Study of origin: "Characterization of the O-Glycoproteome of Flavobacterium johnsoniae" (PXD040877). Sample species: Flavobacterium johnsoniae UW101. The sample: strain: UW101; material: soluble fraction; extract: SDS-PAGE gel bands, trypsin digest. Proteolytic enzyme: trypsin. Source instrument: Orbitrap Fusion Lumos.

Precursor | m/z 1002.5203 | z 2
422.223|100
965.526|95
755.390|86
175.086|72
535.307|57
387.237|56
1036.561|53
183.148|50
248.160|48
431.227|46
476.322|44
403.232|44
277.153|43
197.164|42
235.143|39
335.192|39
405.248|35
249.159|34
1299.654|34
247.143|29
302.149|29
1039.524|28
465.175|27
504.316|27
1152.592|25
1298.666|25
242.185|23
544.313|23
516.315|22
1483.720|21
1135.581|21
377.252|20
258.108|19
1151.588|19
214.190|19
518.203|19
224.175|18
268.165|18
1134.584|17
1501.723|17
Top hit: KLYVW[Oxidation]FDAPIGYISSTK
ID confidence: 90%
Lower-ranked matches: none
Mods: oxidation on W5
Formula: C97H142N20O26
Error: -7.2 ppm
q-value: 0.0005
Organism: Flavobacterium johnsoniae
Observed mass: 2003.026 Da
Order not shown by the fragments: K1-L2, P9-I10, G11-Y12, T16-K17
Peak annotations:
422.223|100 [y4]
965.526|95 [y9]
755.390|86 [y7]
175.086|72 [?]
535.307|57 [y5]
387.237|56 [b3-H2O]
1036.561|53 [y10]
183.148|50 [?]
248.160|48 [y2]
431.227|46 [internal PIGY]
476.322|44 [a4]
403.232|44 [?]
277.153|43 [internal LY]
197.164|42 [?]
235.143|39 [?]
335.192|39 [y3]
405.248|35 [b3]
249.159|34 [internal LY-CO]
1299.654|34 [?]
247.143|29 [?]
302.149|29 [internal VW[Oxidation]]
1039.524|28 [b8]
465.175|27 [internal W[Oxidation]FD]
504.316|27 [b4]
1152.592|25 [y11 iso1]
1298.666|25 [y12]
242.185|23 [b2]
544.313|23 [internal PIGYI]
516.315|22 [?]
1483.720|21 [?]
1135.581|21 [?]
377.252|20 [a3]
258.108|19 [?]
1151.588|19 [y11]
214.190|19 [a2]
518.203|19 [?]
224.175|18 [b2-H2O]
268.165|18 [internal PIG]
1134.584|17 [?]
1501.723|17 [?]